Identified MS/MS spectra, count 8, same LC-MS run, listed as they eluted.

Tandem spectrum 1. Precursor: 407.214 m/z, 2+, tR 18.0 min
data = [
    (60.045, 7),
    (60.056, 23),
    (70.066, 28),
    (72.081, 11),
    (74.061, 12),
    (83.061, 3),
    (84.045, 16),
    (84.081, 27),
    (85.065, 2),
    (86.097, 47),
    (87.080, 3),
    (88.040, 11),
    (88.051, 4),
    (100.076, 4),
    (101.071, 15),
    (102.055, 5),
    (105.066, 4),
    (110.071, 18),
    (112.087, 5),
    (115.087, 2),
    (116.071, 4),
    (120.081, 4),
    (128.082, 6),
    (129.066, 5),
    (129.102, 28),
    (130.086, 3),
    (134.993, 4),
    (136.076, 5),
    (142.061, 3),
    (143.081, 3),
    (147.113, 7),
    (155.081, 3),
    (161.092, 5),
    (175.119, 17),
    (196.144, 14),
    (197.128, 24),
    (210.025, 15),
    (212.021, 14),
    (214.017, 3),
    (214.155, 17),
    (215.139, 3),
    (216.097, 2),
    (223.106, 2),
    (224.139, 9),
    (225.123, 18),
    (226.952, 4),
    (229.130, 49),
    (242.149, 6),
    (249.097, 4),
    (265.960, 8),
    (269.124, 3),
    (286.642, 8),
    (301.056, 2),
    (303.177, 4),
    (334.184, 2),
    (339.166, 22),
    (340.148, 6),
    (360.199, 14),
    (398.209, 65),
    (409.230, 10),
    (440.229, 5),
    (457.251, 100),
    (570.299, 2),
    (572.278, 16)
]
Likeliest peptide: QLDPGQR
Assignment confidence: 99%
Next best: none close
Modifications: none | Bond coverage: 5 of 6
Marked peaks: 70.066 [P immonium] | 84.045 [Q-NH3 immonium] | 86.097 [L/I immonium] | 88.040 [D immonium] | 101.071 [a1] | 112.087 [R-NH3 immonium] | 155.081 [internal PG] | 175.119 [y1] | 214.155 [a2] | 224.139 [b2-H2O] | 225.123 [b2-NH3] | 229.130 [y4++] | 242.149 [b2] | 286.642 [y5++] | 303.177 [y2] | 339.166 [b3-H2O] | 340.148 [b3-NH3] | 360.199 [y3] | 398.209 [parent-H2O++] | 440.229 [y4-NH3] | 457.251 [y4] | 572.278 [y5]

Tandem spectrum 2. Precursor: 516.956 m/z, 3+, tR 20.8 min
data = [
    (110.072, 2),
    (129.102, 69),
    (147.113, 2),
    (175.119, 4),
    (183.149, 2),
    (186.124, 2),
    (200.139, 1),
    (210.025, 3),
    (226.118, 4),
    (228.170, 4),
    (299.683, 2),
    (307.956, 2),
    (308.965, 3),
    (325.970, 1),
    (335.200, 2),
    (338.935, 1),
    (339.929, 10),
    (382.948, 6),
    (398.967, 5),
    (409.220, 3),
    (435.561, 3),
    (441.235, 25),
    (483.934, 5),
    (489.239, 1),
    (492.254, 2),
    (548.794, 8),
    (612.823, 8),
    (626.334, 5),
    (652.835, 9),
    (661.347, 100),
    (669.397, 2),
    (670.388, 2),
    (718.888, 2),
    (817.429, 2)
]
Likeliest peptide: VKPQLQNAHAMRR
Assignment confidence: 90%
Next best: none close
Modifications: none | Bond coverage: 6 of 12
Marked peaks: 110.072 [H immonium] | 175.119 [y1] | 226.118 [internal PQ] | 228.170 [b2] | 441.235 [y11+++] | 483.934 [y12+++] | 492.254 [y8++] | 548.794 [y9++] | 612.823 [y10++] | 652.835 [y11-NH3++] | 661.347 [y11++]

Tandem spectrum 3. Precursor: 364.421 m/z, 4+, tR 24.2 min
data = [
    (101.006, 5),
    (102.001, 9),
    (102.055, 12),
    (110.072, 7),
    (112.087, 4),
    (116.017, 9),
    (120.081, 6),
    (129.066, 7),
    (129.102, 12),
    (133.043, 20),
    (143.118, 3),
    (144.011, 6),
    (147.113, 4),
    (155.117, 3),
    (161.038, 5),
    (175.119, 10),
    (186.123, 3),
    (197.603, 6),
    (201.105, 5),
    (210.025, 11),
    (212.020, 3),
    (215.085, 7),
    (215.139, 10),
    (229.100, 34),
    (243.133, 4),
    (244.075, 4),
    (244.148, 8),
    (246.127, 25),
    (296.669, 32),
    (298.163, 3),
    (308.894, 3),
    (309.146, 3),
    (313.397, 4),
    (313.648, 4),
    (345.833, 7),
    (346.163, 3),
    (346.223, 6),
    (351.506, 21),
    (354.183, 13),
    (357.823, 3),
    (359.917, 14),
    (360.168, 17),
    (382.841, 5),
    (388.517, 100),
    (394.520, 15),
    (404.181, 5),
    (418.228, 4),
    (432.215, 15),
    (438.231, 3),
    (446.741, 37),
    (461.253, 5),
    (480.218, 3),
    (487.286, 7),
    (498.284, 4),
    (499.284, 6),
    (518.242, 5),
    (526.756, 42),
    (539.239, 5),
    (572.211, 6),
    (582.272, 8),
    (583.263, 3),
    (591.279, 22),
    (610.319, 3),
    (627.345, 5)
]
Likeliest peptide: C(+57.02)LEC(+57.02)GKDFNRR
Assignment confidence: 99%
Next best: none close
Modifications: carbamidomethylation on C1 and carbamidomethylation on C4 | Bond coverage: 8 of 10
Marked peaks: 102.055 [E immonium] | 112.087 [R-NH3 immonium] | 120.081 [F immonium] | 133.043 [a1] | 175.119 [y1] | 186.123 [internal GK] | 215.139 [internal LE-CO] | 243.133 [internal LE] | 246.127 [a2] | 296.669 [y4++] | 298.163 [y7+++] | 351.506 [y8+++] | 354.183 [y5++] | 359.917 [parent-H2O++++] | 360.168 [parent-NH3++++] | 394.520 [y9+++] | 418.228 [y6++] | 432.215 [y10+++] | 438.231 [y7-NH3++] | 446.741 [y7++] | 518.242 [y8-NH3++] | 526.756 [y8++] | 582.272 [y9-H2O++] | 591.279 [y9++]

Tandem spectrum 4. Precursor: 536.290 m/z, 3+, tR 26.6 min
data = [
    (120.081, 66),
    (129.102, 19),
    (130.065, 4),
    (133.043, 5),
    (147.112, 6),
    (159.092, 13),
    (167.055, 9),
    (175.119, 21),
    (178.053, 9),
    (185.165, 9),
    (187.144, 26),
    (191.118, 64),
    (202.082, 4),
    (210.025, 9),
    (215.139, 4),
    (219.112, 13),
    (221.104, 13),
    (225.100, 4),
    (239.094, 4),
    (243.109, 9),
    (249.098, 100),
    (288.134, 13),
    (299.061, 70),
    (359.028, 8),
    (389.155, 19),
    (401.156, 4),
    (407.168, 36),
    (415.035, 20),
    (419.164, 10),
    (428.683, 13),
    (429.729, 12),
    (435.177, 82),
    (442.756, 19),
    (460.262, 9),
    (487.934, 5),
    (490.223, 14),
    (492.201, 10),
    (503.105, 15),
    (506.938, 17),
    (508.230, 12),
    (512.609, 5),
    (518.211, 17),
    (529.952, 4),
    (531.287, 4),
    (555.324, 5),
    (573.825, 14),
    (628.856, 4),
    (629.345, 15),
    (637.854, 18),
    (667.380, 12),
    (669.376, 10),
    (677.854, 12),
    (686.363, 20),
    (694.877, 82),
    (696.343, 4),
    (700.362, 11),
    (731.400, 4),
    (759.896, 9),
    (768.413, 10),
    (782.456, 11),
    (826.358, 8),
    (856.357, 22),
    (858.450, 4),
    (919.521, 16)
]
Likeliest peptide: AFNQNIHLTQHKR
Assignment confidence: 99%
Next best: none close
Modifications: none | Bond coverage: 8 of 12
Marked peaks: 120.081 [F immonium] | 175.119 [y1] | 191.118 [a2] | 219.112 [b2] | 460.262 [y7++] | 512.609 [y12+++] | 573.825 [y9++] | 628.856 [y10-H2O++] | 629.345 [y10-NH3++] | 637.854 [y10++] | 669.376 [y5] | 686.363 [y11-NH3++] | 694.877 [y11++] | 759.896 [y12-NH3++] | 768.413 [y12++] | 782.456 [y6] | 919.521 [y7]

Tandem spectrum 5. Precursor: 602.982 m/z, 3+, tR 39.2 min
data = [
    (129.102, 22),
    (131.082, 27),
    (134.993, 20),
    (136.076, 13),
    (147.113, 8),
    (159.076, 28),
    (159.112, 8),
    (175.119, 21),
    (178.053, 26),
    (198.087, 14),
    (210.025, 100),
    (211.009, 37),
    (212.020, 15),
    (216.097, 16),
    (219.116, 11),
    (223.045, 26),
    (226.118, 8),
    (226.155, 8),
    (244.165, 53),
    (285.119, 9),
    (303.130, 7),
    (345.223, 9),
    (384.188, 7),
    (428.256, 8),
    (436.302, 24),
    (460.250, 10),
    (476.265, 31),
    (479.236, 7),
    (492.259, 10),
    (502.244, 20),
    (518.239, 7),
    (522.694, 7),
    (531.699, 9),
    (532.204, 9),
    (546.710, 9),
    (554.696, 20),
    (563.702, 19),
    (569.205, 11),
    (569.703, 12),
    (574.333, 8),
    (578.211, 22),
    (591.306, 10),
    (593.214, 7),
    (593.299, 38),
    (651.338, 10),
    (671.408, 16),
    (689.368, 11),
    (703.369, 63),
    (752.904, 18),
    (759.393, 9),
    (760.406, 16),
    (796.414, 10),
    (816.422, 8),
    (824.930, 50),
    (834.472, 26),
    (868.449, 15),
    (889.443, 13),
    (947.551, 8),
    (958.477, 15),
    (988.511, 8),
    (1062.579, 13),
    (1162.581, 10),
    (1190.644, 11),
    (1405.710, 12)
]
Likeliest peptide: ASGSVSQQDIYGEKIPK
Assignment confidence: 99%
Next best: none close
Modifications: none | Bond coverage: 12 of 16
Marked peaks: 129.102 [y1-H2O] | 131.082 [a2] | 136.076 [Y immonium] | 147.113 [y1] | 159.076 [b2] | 198.087 [b3-H2O] | 216.097 [b3] | 226.155 [y2-H2O] | 244.165 [y2] | 285.119 [b4-H2O] | 303.130 [b4] | 384.188 [b5-H2O] | 651.338 [y11-NH3++] | 671.408 [y6] | 703.369 [y12++] | 752.904 [y13++] | 796.414 [y14++] | 816.422 [y15-NH3++] | 824.930 [y15++] | 834.472 [y7] | 868.449 [y16++] | 947.551 [y8] | 1062.579 [y9] | 1190.644 [y10]

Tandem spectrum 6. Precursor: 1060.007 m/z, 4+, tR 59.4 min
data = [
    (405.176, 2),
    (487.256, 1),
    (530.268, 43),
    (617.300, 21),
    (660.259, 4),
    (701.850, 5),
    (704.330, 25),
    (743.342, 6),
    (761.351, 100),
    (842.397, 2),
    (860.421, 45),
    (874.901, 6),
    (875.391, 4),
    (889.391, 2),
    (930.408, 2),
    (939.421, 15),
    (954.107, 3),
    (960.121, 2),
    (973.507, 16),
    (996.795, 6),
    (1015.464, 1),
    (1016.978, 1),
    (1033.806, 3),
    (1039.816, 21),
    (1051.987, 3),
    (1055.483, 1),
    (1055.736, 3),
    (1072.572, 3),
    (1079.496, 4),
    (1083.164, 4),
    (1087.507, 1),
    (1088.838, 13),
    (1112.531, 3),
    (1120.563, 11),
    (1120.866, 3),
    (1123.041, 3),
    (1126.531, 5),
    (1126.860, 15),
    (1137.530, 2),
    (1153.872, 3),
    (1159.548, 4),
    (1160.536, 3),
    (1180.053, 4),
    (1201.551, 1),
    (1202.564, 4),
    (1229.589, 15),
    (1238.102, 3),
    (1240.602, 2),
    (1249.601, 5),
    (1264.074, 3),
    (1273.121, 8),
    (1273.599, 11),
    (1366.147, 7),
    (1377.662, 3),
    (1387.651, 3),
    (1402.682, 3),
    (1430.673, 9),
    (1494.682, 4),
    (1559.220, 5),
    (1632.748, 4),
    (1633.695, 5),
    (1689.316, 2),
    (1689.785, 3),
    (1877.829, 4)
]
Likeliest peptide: TPPPRPSPLEAGSDGC(+57.02)EEPKQQVSWEQEFLVGSSPGGSGR
Assignment confidence: 90%
Next best: none close
Modifications: carbamidomethylation on C16 | Bond coverage: 18 of 39
Marked peaks: 405.176 [internal QEF] | 487.256 [y11++] | 530.268 [y6] | 617.300 [y7] | 701.850 [b14++] | 704.330 [y8] | 743.342 [y9-H2O] | 761.351 [y9] | 842.397 [y10-H2O] | 860.421 [y10] | 874.901 [b17++] | 930.408 [b18-H2O++] | 939.421 [b18++] | 954.107 [b26+++] | 973.507 [y11] | 996.795 [b27+++] | 1039.816 [b28+++] | 1051.987 [b20++] | 1055.483 [parent-H2O++++] | 1055.736 [parent-NH3++++] | 1072.572 [b10] | 1088.838 [b29+++] | 1120.563 [y12] | 1123.041 [y21-H2O++] | 1126.531 [b30+++] | 1126.860 [b30+++ M+1] | 1159.548 [b31+++] | 1180.053 [b22++] | 1229.589 [b23++] | 1249.601 [y13] | 1264.074 [b24-H2O++] | 1273.121 [b24++] | 1366.147 [b25++] | 1377.662 [y14] | 1402.682 [b14] | 1430.673 [b26++] | 1494.682 [b27++] | 1559.220 [b28++] | 1632.748 [b29++] | 1689.316 [b30++] | 1877.829 [b18]

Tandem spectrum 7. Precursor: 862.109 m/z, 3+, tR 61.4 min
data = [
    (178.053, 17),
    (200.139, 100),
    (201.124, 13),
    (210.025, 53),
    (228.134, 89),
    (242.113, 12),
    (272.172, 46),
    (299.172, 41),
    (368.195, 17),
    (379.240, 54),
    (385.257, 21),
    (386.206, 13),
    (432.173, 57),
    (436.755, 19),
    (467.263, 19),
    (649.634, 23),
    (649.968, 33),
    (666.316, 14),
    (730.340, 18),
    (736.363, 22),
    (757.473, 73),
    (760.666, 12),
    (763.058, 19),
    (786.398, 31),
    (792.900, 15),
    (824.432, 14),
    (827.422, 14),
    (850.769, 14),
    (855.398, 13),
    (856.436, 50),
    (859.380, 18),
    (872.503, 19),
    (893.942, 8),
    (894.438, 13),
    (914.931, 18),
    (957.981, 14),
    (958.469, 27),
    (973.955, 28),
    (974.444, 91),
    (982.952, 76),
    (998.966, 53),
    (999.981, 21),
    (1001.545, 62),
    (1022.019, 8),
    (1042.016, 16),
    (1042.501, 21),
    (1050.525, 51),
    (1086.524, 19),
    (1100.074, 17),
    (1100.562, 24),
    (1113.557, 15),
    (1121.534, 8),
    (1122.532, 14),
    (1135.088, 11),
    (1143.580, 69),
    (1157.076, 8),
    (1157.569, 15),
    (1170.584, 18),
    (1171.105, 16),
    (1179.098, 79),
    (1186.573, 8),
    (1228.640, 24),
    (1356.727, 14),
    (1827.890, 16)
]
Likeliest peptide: NLASVGKQWEDQNIEDPFKIPR
Assignment confidence: 99%
Next best: none close
Modifications: none | Bond coverage: 14 of 21
Marked peaks: 200.139 [a2] | 228.134 [b2] | 272.172 [y2] | 299.172 [b3] | 368.195 [b4-H2O] | 379.240 [y6++] | 385.257 [y3] | 386.206 [b4] | 436.755 [y7++] | 467.263 [b5-H2O] | 757.473 [y6] | 786.398 [y20+++] | 856.436 [parent-NH3+++] | 872.503 [y7] | 893.942 [y14++] | 894.438 [y14++ M+1] | 957.981 [y15++] | 1001.545 [y8] | 1022.019 [y16++] | 1042.016 [y17-NH3++] | 1050.525 [y17++] | 1100.074 [y18++] | 1113.557 [b10] | 1143.580 [y19++] | 1157.076 [b20++] | 1157.569 [b20++ M+1] | 1170.584 [y20-NH3++] | 1179.098 [y20++] | 1356.727 [y11]

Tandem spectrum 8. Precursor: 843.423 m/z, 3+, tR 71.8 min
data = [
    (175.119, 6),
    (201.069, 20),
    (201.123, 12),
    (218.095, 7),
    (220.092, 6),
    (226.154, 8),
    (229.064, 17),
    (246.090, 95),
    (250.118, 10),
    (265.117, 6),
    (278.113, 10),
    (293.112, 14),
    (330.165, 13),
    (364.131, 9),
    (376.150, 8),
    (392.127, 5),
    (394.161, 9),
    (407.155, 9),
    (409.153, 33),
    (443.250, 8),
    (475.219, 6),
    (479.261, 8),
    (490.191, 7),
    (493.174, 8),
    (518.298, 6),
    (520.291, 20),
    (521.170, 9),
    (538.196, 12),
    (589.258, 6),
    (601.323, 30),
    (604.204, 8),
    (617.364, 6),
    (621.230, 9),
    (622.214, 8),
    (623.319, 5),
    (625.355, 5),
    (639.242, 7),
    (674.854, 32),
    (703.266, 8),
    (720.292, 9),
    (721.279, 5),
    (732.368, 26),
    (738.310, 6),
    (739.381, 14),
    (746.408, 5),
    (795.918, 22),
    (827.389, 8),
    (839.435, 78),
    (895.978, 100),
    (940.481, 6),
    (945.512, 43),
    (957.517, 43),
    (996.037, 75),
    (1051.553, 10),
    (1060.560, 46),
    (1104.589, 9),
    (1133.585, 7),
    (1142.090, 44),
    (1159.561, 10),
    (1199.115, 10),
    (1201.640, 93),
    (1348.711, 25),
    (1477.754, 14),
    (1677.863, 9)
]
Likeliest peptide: MNYETVLSLEFPFPKPDMITR
Assignment confidence: 99%
Next best: none close
Modifications: none | Bond coverage: 16 of 20
Marked peaks: 175.119 [y1] | 201.123 [internal TV] | 218.095 [a2] | 226.154 [internal PK] | 229.064 [b2-NH3] | 246.090 [b2] | 250.118 [internal NY-CO] | 265.117 [internal YE-CO] | 278.113 [internal NY] | 293.112 [internal YE] | 330.165 [internal ETV] | 376.150 [internal YET-H2O] | 392.127 [b3-NH3] | 394.161 [internal YET] | 407.155 [internal NYE] | 409.153 [b3] | 443.250 [internal ETVL] | 479.261 [y8++] | 520.291 [y4] | 521.170 [b4-NH3] | 538.196 [b4] | 601.323 [y10++] | 621.230 [b5-H2O] | 622.214 [b5-NH3] | 639.242 [b5] | 674.854 [y11++] | 721.279 [b6-NH3] | 732.368 [y6] | 738.310 [b6] | 739.381 [y12++] | 795.918 [y13++] | 839.435 [y14++] | 895.978 [y15++] | 940.481 [y8-NH3] | 945.512 [y16++] | 957.517 [y8] | 996.037 [y17++] | 1051.553 [y18-H2O++] | 1060.560 [y18++] | 1104.589 [y9] | 1133.585 [y19-NH3++] | 1142.090 [y19++] | 1199.115 [y20++] | 1201.640 [y10] | 1348.711 [y11] | 1477.754 [y12] | 1677.863 [y14]

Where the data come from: Sampled organism(s): Homo sapiens. The study asks how the E3 ubiquitin ligase SMURF2 binds, ubiquitinates and regulates the transcriptional corepressor KAP1. FLAG-KAP1 was co-expressed in HEK293T cells with wild-type SMURF2, catalytically inactive SMURF2 (CG) or an empty MYC vector. FLAG-KAP1 complexes were immunoprecipitated and analysed by mass spectrometry to define the KAP1 interactome and its ubiquitination. Sample details: strain: HEK293T; material: cells; genotype: FLAG-KAP1 overexpression. Peptides were generated by digestion with trypsin. The measurements used Q Exactive as the mass spectrometer and HCD for fragmentation.